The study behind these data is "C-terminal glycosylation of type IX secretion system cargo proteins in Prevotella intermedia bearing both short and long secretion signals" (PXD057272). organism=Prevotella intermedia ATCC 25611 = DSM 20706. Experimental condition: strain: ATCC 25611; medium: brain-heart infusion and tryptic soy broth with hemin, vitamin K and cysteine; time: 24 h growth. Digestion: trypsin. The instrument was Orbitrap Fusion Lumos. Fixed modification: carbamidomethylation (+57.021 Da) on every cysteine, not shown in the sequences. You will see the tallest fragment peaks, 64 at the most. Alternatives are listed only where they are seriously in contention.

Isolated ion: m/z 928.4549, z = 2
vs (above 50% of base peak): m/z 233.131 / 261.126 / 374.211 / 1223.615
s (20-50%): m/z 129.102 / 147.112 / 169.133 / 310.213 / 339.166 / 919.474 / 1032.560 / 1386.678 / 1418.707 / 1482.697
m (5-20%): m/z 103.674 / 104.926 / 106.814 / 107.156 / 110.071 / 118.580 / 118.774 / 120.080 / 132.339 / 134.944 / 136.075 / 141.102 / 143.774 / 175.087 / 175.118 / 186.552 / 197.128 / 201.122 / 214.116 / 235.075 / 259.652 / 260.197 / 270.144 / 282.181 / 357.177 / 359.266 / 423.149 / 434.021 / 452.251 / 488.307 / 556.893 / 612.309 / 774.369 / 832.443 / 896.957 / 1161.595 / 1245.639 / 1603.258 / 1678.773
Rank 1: M(ox)LISSM(ox)ELSSQEEVIK - 0.99
Chemical formula: C77H134N18O30S2
Monoisotopic mass: 1854.8955 Da
Matched intensity: 57%
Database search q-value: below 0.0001
Organism: Prevotella intermedia
Observed mass: 1854.895 Da
Order not fixed by the main ion series: M1-L2, S4-M6, S10-E12
Peaks accounted for: y1-H2O 129.102, y1 147.112, b2-CH4SO 197.128, internal IS 201.122, a2 233.131, internal SM(ox) 235.075, y2 260.197, b2 261.126, b3-CH4SO 310.213, y3 359.266, b3 374.211, y4 488.307, y7 832.443, y8 919.474, y9 1032.560, y10 1161.595, y13-CH4SO 1418.707, y13 1482.697